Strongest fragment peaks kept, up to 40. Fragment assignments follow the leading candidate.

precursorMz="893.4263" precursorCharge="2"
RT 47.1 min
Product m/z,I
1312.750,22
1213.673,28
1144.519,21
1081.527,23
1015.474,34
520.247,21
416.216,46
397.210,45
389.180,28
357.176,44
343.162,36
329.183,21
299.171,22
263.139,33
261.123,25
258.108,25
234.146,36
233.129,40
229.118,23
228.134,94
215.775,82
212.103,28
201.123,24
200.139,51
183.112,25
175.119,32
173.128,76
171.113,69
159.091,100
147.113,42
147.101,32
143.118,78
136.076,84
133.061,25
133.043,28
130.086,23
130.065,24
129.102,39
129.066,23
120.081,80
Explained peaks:
147.113: y1 +K
234.146: y2 +S
397.210: y3 +Y
1015.474: y8
1144.519: y9 +E
171.113: b2 +AV
228.134: b3 +G
299.171: b4 +A
129.102: y1-H2O
130.086: y1-NH3
143.118: a2
200.139: a3
129.066: internal GA
120.081: Imm-F
136.076: Imm-Y
159.091: Imm-W
Leading candidate: AVGAQNTEGWDFLYSK
Conf.: 99%
Modified residues: none
Monoisotopic mass: 1784.8370 Da
Precursor mass error: +0.6 ppm
Explained intensity: 51%
Protein match: Endoplasmic reticulum aminopeptidase 1 (Erap1, Q9EQH2)
Location: 762-777
Taxon: Mus musculus
Measured neutral mass: 1784.838 Da
Peptide ends: one end was not made by the enzyme
Order taken from the database: A1-V2, Q5-T7, G9-L13

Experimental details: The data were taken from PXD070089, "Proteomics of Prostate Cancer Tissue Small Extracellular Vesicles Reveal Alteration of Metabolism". Biological source: Mus musculus. The protease here was trypsin. Instrument: Q Exactive HF; fragmentation: HCD.